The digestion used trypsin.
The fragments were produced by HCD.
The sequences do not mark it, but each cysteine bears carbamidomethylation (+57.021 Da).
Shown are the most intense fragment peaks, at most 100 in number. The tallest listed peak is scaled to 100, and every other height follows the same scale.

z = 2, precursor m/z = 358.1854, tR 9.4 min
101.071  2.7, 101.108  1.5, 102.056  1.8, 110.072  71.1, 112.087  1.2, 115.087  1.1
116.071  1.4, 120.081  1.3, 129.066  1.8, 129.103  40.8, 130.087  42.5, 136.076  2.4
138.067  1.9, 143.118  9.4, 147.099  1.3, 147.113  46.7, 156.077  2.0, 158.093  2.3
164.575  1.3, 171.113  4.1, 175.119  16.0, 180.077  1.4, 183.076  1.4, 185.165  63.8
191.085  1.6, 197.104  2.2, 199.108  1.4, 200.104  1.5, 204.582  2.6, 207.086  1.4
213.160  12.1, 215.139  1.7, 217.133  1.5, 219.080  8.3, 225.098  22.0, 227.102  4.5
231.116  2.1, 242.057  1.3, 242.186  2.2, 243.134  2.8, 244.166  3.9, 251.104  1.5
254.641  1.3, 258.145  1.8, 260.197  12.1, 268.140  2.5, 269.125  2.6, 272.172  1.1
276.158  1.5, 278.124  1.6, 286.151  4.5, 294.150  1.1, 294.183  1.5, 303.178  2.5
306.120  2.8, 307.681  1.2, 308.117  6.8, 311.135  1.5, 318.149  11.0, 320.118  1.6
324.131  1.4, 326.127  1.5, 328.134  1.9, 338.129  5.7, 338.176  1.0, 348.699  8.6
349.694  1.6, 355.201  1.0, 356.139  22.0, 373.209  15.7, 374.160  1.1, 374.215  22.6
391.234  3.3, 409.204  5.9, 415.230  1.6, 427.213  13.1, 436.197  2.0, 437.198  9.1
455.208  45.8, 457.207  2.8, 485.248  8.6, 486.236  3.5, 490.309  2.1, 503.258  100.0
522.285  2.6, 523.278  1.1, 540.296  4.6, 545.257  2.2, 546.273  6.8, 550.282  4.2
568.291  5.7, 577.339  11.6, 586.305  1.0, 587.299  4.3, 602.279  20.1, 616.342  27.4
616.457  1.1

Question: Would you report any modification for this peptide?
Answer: None.

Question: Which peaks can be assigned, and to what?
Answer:
ion	m/z
y1	147.113
y2	276.158
y3	373.209
y5	545.257
y6	602.279
b2	171.113
y1-H2O	129.103
y1-NH3	130.087
y2-H2O	258.145
y3-H2O	355.201
a2	143.118
imm K	101.108
imm E	102.056

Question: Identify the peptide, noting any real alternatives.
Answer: LGGDPEK
Certainty: probable, 95%

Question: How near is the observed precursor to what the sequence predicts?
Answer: theoretical_mz=358.1847; error=+2.0 ppm.

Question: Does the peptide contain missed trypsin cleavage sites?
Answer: None present.

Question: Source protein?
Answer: Cytoplasmic aconitate hydratase (ACO1, P21399), residues 107 to 113; it is shared, with other genes numbering 1.